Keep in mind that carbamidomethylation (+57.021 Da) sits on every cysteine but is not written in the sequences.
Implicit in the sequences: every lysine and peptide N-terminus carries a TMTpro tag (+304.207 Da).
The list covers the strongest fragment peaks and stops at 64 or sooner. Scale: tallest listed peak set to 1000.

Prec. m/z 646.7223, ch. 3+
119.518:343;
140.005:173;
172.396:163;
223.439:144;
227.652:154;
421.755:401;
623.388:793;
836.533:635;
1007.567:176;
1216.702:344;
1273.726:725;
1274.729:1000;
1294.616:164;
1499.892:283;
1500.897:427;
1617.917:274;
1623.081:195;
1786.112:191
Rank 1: AAPLQGM(ox)LPGLLAPLR (prob. 0.90)
PTMs: oxidation on M7 | Elemental formula: C82[13C]7H153N21[15N]2O22S | Calculated mass: 1937.1457 Da | Mass error: -0.3 ppm | Protein: Collagen alpha-3(VI) chain (COL6A3, P12111) | Location: 610-625 | Taxon: Homo sapiens | Observed mass: 1937.145 Da | Order not shown by the fragments: A1-L8, A13-R16
Ion assignments: 836.53 -> y8; 1216.70 -> c9; 1273.73 -> c10; 1499.89 -> c12; 1274.73 -> c10 isotope; 1500.90 -> c12 isotope

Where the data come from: The sample originates from Homo sapiens. Glycoproteomic profiling of human aortic valve leaflets to study extracellular matrix and proteoglycan (hyalectan) remodeling in calcific aortic valve disease. Control valves from transplant donors were compared with noncalcified and calcified regions of diseased valves, multiplexed by TMTpro labelling with a pooled reference channel. Recorded for this sample: material: aortic valve leaflet; extract: guanidine HCl extract, glycopeptide enriched (HILIC-Z); multiplexed groups: control valve, noncalcified and calcified regions of diseased valve, pooled reference. The protease used was trypsin. Instrument: Orbitrap Ascend (fragmentation by EThcD).